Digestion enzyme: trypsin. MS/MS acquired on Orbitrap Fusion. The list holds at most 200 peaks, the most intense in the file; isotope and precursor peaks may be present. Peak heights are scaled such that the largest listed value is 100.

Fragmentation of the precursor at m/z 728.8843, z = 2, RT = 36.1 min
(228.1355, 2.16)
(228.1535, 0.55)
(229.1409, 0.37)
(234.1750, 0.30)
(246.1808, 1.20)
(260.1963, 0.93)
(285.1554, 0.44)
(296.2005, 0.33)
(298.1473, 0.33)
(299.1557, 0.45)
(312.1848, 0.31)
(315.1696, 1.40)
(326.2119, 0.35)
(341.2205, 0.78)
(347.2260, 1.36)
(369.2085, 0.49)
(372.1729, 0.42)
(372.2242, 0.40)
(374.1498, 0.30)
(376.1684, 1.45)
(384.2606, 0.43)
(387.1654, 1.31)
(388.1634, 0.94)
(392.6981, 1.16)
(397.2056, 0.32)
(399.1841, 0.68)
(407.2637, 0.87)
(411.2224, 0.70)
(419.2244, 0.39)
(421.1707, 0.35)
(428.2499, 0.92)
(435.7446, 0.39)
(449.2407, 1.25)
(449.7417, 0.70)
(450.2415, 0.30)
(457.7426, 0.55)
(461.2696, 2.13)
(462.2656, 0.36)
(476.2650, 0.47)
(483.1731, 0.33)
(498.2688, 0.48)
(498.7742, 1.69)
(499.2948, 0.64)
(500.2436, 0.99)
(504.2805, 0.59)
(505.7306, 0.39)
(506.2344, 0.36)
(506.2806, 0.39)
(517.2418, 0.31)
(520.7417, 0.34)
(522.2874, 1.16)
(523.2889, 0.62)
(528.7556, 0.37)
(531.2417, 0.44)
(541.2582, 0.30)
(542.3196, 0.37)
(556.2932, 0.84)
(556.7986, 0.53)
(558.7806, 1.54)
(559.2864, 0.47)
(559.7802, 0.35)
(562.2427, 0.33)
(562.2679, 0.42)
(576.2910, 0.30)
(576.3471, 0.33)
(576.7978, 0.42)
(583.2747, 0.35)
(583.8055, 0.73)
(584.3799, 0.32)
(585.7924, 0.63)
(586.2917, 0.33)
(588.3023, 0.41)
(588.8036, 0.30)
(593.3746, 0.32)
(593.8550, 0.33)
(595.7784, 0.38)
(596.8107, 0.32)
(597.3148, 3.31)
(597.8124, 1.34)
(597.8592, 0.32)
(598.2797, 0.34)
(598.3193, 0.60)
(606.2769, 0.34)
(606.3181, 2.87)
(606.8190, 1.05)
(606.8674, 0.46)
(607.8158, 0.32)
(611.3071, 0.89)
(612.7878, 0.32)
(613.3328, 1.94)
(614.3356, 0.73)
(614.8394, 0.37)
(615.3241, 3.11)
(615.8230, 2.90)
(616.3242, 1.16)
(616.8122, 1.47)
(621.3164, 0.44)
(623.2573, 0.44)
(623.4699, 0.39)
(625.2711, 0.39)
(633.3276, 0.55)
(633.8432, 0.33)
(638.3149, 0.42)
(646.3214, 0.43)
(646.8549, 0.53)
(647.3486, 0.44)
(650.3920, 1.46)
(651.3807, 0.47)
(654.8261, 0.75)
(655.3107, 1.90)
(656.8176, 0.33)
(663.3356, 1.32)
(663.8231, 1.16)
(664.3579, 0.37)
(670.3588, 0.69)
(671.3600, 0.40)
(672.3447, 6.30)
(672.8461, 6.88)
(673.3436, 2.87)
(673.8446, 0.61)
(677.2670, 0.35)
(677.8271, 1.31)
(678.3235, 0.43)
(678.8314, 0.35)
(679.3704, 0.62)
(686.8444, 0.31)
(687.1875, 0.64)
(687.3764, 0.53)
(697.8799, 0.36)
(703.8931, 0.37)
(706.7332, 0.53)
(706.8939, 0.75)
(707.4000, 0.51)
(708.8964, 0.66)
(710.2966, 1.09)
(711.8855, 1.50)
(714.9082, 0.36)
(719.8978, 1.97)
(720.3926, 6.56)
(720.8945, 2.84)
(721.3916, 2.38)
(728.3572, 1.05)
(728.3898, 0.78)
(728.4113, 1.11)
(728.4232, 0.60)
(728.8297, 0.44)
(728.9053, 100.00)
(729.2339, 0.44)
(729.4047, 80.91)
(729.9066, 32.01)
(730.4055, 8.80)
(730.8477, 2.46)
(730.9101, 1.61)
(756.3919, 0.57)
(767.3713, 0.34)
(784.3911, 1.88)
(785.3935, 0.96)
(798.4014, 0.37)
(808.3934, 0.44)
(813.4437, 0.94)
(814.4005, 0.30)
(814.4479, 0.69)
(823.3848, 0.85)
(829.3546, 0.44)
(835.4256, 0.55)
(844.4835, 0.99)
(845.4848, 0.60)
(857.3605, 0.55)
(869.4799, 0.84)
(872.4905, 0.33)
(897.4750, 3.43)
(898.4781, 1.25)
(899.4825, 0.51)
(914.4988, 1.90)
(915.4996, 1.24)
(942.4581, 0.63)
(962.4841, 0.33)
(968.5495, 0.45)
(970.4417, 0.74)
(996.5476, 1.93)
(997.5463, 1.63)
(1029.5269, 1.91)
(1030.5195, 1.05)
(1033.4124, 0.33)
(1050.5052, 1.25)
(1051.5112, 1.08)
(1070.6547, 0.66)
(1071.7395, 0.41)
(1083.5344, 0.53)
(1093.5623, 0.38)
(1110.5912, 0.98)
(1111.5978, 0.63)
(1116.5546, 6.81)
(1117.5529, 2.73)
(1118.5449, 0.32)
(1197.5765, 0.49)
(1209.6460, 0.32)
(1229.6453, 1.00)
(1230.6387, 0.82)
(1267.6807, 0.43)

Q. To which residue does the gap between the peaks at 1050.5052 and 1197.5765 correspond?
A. The gap equals 147.0713 and corresponds to phenylalanine (F), which has a residue mass of 147.0684.

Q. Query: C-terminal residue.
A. Lysine, written K.

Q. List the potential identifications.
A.
1. INLSDTYKDFIK | near certain, 99%

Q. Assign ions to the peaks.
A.
b(2): 228.1355
b(2) isotope: 229.1409
y(2): 260.1963
b(3): 341.2205
y(3): 407.2637
b(4)-NH3: 411.2224
b(4): 428.2499
y(7)-NH3^2+: 449.2407
y(7)-NH3^2+ isotope: 449.7417
y(7)-NH3^2+ 2nd isotope: 450.2415
y(4)-H2O: 504.2805
b(9)-NH3^2+: 517.2418
y(4): 522.2874
y(4) isotope: 523.2889
y(9)^2+: 558.7806
y(9)^2+ isotope: 559.2864
y(10)-H2O^2+: 606.3181
y(10)-H2O^2+ isotope: 606.8190
y(10)^2+: 615.3241
y(10)^2+ isotope: 615.8230
y(10)^2+ 2nd isotope: 616.3242
y(5): 650.3920
y(11)-H2O^2+: 663.3356
y(11)-NH3^2+: 663.8231
y(11)^2+: 672.3447
y(11)^2+ isotope: 672.8461
y(11)^2+ 2nd isotope: 673.3436
y(11)^2+ 3rd isotope: 673.8446
y(6): 813.4437
y(6) isotope: 814.4479
y(7)-NH3: 897.4750
y(7)-NH3 isotope: 898.4781
y(7)-NH3 2nd isotope: 899.4825
y(7): 914.4988
y(7) isotope: 915.4996
y(8): 1029.5269
b(9): 1050.5052
b(9) isotope: 1051.5112
y(9): 1116.5546
y(9) isotope: 1117.5529
b(10): 1197.5765
y(10): 1229.6453
y(10) isotope: 1230.6387

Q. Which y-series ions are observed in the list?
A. y2, y3, y4, y5, y6, y7, y8, y9, y10 and y11.